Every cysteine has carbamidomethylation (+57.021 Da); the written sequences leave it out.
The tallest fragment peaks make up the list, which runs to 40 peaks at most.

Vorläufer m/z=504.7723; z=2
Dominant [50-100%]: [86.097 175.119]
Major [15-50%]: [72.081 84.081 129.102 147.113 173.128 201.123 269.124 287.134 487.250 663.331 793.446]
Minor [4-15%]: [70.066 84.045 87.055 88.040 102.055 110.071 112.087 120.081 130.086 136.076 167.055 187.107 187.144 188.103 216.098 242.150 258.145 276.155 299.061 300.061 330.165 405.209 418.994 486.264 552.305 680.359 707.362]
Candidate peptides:
* NTIQYLEK | 99%
Modifications: none | Formula: C45H73N11O15 | Monoisotopic mass: 1007.5288 Da | Precursor error: +1.3 ppm | Share of listed intensity explained: 44% | Taxon: Bacillus atrophaeus | Neutral mass: 1007.530 Da | Order not shown by the fragments: N1-T2, Y5-L6
Marked peaks:
m/z 84.05: Imm-E-H2O
m/z 84.08: Imm-K-NH3
m/z 86.10: Imm-L/I
m/z 87.06: a1+
m/z 102.06: Imm-E
m/z 129.10: y1-H2O+
m/z 130.09: y1-NH3+
m/z 136.08: Imm-Y
m/z 147.11: y1+
m/z 188.10: a2+
m/z 216.10: b2+
m/z 258.15: y2-H2O+
m/z 276.16: y2+
m/z 552.31: y4+
m/z 663.33: y5-NH3+
m/z 680.36: y5+
m/z 793.45: y6+

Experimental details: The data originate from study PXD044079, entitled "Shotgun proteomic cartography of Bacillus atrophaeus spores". In terms of species, the sample is from Bacillus atrophaeus ATCC 9372. Digest: trypsin. Acquired on Q Exactive HF.